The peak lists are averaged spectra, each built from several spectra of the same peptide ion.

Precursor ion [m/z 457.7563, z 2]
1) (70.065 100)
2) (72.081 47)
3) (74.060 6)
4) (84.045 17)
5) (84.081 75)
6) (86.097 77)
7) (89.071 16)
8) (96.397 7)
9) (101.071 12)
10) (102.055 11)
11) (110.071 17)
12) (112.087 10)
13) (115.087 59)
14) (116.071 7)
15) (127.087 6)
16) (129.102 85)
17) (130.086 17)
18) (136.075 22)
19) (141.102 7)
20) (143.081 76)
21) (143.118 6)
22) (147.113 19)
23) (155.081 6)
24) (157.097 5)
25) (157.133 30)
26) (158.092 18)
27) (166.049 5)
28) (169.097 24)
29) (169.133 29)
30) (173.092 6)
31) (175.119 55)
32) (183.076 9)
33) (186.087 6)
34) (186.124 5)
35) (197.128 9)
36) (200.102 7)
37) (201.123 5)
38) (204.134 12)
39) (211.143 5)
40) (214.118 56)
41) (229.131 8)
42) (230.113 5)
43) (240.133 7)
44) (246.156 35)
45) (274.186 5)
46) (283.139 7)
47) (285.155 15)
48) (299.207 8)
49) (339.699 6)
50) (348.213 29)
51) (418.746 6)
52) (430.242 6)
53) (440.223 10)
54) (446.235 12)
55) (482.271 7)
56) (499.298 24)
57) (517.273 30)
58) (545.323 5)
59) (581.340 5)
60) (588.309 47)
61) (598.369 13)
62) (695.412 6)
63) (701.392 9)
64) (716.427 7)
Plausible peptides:
1) AAALAAAD(me)AR (prob. 99%)
Modifications: methylation on D8
Explained intensity: 38%
Bond coverage: 7 of 9
Protein match: Bifunctional aldehyde-alcohol dehydrogenase AdhE (adhE, P0A9Q7)
Protein positions: 37-46
Organism: Escherichia coli
Peaks accounted for:
1) (70.065 100) unassigned
2) (72.081 47) unassigned
3) (74.060 6) unassigned
4) (84.045 17) unassigned
5) (84.081 75) unassigned
6) (86.097 77) imm(L/I)
7) (89.071 16) unassigned
8) (96.397 7) unassigned
9) (101.071 12) unassigned
10) (102.055 11) unassigned
11) (110.071 17) unassigned
12) (112.087 10) imm(R-NH3)
13) (115.087 59) a2
14) (116.071 7) unassigned
15) (127.087 6) unassigned
16) (129.102 85) unassigned
17) (130.086 17) unassigned
18) (136.075 22) unassigned
19) (141.102 7) unassigned
20) (143.081 76) b2
21) (143.118 6) unassigned
22) (147.113 19) unassigned
23) (155.081 6) unassigned
24) (157.097 5) unassigned
25) (157.133 30) unassigned
26) (158.092 18) y1-NH3
27) (166.049 5) unassigned
28) (169.097 24) unassigned
29) (169.133 29) unassigned
30) (173.092 6) unassigned
31) (175.119 55) y1
32) (183.076 9) unassigned
33) (186.087 6) unassigned
34) (186.124 5) a3
35) (197.128 9) unassigned
36) (200.102 7) unassigned
37) (201.123 5) unassigned
38) (204.134 12) unassigned
39) (211.143 5) unassigned
40) (214.118 56) b3
41) (229.131 8) y2-NH3
42) (230.113 5) unassigned
43) (240.133 7) unassigned
44) (246.156 35) y2
45) (274.186 5) unassigned
46) (283.139 7) unassigned
47) (285.155 15) unassigned
48) (299.207 8) unassigned
49) (339.699 6) unassigned
50) (348.213 29) unassigned
51) (418.746 6) unassigned
52) (430.242 6) unassigned
53) (440.223 10) unassigned
54) (446.235 12) y4
55) (482.271 7) unassigned
56) (499.298 24) unassigned
57) (517.273 30) y5
58) (545.323 5) unassigned
59) (581.340 5) unassigned
60) (588.309 47) y6
61) (598.369 13) unassigned
62) (695.412 6) unassigned
63) (701.392 9) y7
64) (716.427 7) unassigned

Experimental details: Source organism: Escherichia coli. Fragmentation by HCD.